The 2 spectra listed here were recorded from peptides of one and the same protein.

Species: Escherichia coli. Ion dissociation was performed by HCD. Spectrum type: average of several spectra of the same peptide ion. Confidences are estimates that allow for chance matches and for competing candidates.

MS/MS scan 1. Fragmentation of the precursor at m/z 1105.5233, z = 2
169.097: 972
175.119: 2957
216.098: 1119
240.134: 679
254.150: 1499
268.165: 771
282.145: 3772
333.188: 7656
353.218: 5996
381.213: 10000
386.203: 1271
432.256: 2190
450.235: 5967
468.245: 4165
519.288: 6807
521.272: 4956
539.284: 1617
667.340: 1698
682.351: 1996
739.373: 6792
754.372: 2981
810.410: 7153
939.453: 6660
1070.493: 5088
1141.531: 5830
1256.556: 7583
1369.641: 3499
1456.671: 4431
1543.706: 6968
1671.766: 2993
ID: Q(-17.03)AVVSAQSSLDAMEAGYSVGTR (firm)
Peaks accounted for: y1 (175.119) | internal-QS (216.098) | a3 (254.150) | b3 (282.145) | y3 (333.188) | a4 (353.218) | b4 (381.213) | internal-VSAQ (386.203) | y4 (432.256) | b5-H2O (450.235) | b5 (468.245) | y5 (519.288) | b6-H2O (521.272) | b6 (539.284) | b7 (667.340) | y6 (682.351) | y7 (739.373) | b8 (754.372) | y8 (810.410) | y9 (939.453) | y10 (1070.493) | y11 (1141.531) | y12 (1256.556) | y13 (1369.641) | y14 (1456.671) | y15 (1543.706) | y16 (1671.766)

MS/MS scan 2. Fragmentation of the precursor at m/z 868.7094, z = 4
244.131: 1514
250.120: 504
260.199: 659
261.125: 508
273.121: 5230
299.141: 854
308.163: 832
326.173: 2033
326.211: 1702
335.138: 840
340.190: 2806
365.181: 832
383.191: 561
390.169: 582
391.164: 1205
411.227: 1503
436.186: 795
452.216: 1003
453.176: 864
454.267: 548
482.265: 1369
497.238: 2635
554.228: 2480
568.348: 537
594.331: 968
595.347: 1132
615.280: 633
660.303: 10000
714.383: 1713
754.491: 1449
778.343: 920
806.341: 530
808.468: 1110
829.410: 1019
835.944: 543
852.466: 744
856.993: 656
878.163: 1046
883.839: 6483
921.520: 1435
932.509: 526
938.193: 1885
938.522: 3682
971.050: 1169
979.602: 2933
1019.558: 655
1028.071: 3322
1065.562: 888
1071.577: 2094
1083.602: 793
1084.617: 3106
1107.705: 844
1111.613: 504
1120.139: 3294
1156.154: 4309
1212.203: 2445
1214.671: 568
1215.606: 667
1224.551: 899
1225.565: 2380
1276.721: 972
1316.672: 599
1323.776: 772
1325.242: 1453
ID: Q(-17.03)ITGNYYPELAALNVENFKTDKPQPVNALLK (firm)
Peaks accounted for: internal-DK (244.131) | y2 (260.199) | internal-YP (261.125) | internal-TGN (273.121) | b3-H2O (308.163) | b3 (326.173) | internal-GNY (335.138) | internal-PEL (340.190) | b4-H2O (365.181) | b4 (383.191) | internal-YPE (390.169) | internal-ENF (391.164) | internal-PELA (411.227) | internal-TGNY (436.186) | internal-PELAA (482.265) | b5 (497.238) | internal-PELAAL (595.347) | b6 (660.303) | y7 (754.491) | b7-NH3 (806.341) | y22+++ (808.468) | y15++ (856.993) | y24+++ (883.839) | y16++ (921.520) | y25+++ (938.193) | y25+++ isotope (938.522) | y17++ (971.050) | y9 (979.602) | y18-NH3++ (1019.558) | y18++ (1028.071) | b29+++ (1071.577) | y19++ (1084.617) | y10 (1107.705) | y20-NH3++ (1111.613) | y20++ (1120.139) | y22++ (1212.203) | y23++ (1276.721) | y12 (1323.776) | y24++ (1325.242)

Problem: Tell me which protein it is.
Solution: Outer membrane protein TolC (tolC, P02930).

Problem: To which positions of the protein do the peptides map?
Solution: QITGNYYPELAALNVENFKTDKPQPVNALLK (206-236), QAVVSAQSSLDAMEAGYSVGTR (368-389).

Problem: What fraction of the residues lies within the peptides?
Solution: 53 of the 493 residues, or 11%.